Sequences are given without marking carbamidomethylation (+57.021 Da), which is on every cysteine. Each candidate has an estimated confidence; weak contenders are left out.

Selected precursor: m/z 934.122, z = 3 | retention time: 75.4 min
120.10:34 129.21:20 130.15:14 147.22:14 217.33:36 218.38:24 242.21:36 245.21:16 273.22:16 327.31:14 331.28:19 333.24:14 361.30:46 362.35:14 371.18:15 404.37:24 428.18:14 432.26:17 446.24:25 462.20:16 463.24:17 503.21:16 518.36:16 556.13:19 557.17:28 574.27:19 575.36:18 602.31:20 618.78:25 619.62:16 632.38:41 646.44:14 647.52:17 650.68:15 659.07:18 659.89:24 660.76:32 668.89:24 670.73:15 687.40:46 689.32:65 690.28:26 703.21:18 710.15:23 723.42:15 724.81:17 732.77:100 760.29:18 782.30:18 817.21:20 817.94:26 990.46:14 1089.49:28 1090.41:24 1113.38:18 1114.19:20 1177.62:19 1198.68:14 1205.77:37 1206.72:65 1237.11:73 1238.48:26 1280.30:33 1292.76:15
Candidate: TLSQDECRGTLYKYRPEEAGIDAK
Estimated probability: 0.90
Theoretical neutral mass: 2799.3498 Da
Bond coverage: 9 of 23
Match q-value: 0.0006
Protein: Plekha5 protein (Plekha5, Q8CIA7)
Protein positions: 359-382
Species: Mus musculus
Measured neutral mass: 2799.344 Da
Order not shown by the fragments: T1-R8, G9-Y12, Y14-E17, D22-A23
Fragment annotation:
y1: 147.22
y3: 333.24
y4: 446.24
y5: 503.21
y6: 574.27
y7: 703.21
y12++: 689.32
b8: 990.46
b13+++: 518.36
b18++: 1114.19
y4-H2O: 428.18
b7-NH3: 817.21

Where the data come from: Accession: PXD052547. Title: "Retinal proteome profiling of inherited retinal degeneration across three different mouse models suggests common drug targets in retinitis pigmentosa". In terms of species, the sample is from Mus musculus. Enzyme used for proteolysis: trypsin. Peptides were fragmented with HCD and the spectra were recorded on Orbitrap Fusion Lumos. Expect fragment mass errors of up to 0.5 m/z.